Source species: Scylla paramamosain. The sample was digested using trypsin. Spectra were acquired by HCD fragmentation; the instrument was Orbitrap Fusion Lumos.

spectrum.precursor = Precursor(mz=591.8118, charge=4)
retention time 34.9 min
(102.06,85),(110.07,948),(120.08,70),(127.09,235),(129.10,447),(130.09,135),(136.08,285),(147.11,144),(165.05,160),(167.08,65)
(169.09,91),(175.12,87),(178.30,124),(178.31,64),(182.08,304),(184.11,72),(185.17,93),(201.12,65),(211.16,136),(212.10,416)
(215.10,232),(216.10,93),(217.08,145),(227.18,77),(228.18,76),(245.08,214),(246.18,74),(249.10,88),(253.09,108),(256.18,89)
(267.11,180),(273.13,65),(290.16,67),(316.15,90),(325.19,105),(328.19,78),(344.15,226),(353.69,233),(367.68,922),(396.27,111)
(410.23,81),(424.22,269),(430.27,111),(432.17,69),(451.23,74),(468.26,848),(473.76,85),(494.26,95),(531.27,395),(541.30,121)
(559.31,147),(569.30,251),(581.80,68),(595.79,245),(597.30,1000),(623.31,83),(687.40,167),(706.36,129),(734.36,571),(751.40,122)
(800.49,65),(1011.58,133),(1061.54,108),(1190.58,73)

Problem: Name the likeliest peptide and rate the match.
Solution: RVPDEHIVDEVPNIKETM(+15.99)VK
Confidence: confident, 99%

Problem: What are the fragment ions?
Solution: 102.06 -> imm. E, 110.07 -> imm. H, 120.08 -> b2-17^2, 129.10 -> y1-18, 130.09 -> y1-17, 147.11 -> y1, 184.11 -> PN-28 internal, 212.10 -> PN internal, 215.10 -> VD internal, 217.08 -> DE-28 internal, 228.18 -> a2, 245.08 -> DE internal, 246.18 -> y2, 249.10 -> EH-18 internal, 256.18 -> b2, 267.11 -> EH internal, 325.19 -> PNI internal, 328.19 -> IVD internal, 344.15 -> VDE internal, 367.68 -> b6^2, 424.22 -> b7^2, 430.27 -> y4-64, 451.23 -> b4-17, 468.26 -> b4, 473.76 -> b8^2, 494.26 -> y4, 531.27 -> b9^2, 559.31 -> y5-64, 569.30 -> a5, 595.79 -> b10^2, 597.30 -> b5, 623.31 -> y5, 687.40 -> y6-64, 706.36 -> a6, 734.36 -> b6, 751.40 -> y6, 800.49 -> y7-64, 1011.58 -> y9-64, 1061.54 -> b9, 1190.58 -> b10

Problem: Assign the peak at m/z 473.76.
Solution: m/z 473.76 is labelled b8^2, which refers to the first 8 residues (RVPDEHIV), charge 2+.